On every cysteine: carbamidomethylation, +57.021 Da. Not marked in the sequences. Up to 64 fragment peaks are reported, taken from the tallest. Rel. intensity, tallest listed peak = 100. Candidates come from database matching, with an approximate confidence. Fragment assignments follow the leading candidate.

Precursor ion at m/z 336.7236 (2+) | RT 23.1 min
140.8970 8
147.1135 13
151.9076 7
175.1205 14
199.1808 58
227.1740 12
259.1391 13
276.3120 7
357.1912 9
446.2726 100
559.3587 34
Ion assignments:
* 147.1135 = y1 +K
* 446.2726 = y5
* 559.3587 = y6 +L
* 227.1740 = b2 +IL
* 199.1808 = a2
Assignment: ILGKGGK (0.95)
Modifications: none | Elemental formula: C30H57N9O8 | Error: -0.5 ppm | Matched intensity: 79% | Peptide ends: one end was not made by the enzyme | Stretches of unproven order: G3-G6

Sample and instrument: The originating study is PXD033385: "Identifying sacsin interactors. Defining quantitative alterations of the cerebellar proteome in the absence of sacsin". Species listed for the study: Homo sapiens and Mus musculus. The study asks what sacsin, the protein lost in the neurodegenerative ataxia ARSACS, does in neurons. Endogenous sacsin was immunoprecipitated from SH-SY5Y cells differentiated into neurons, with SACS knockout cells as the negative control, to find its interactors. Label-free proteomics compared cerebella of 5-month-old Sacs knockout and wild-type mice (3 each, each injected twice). Conditions of this sample: strain: C57BL/6; material: cerebellum; genotype: Sacs knockout; extract: whole tissue lysate (8 M urea); method: Orbitrap Exploris 480. Proteins were subjected to digestion with trypsin. Fragmentation was carried out by HCD.